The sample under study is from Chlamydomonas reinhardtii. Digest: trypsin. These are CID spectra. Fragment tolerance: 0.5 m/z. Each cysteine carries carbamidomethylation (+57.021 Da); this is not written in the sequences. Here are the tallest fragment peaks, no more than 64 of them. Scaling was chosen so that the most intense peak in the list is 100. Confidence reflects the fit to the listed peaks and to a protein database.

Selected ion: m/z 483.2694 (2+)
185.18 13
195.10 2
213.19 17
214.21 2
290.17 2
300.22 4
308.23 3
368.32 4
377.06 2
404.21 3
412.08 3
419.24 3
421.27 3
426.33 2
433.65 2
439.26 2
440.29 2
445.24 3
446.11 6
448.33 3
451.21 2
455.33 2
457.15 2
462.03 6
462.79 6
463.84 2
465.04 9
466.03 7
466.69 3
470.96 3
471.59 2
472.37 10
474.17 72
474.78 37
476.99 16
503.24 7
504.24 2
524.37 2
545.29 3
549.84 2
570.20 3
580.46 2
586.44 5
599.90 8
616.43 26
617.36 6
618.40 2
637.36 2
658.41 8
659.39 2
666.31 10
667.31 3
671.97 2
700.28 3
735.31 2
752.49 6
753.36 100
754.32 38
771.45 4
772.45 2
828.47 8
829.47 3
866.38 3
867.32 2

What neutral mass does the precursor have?
964.524 Da, obtained as 2 × (m/z − 1.00728).

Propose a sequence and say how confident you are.
VLSYVEAGK
Certainty: 0.99

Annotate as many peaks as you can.
404.21	y4
503.24	y5
666.31	y6
753.36	y7
866.38	y8
213.19	b2
300.22	b3
735.31	y7-H2O
195.10	b2-H2O
445.24	b4-H2O
185.18	a2
474.17	p-H2O++
504.24	y5 13C
667.31	y6 13C
754.32	y7 13C
867.32	y8 13C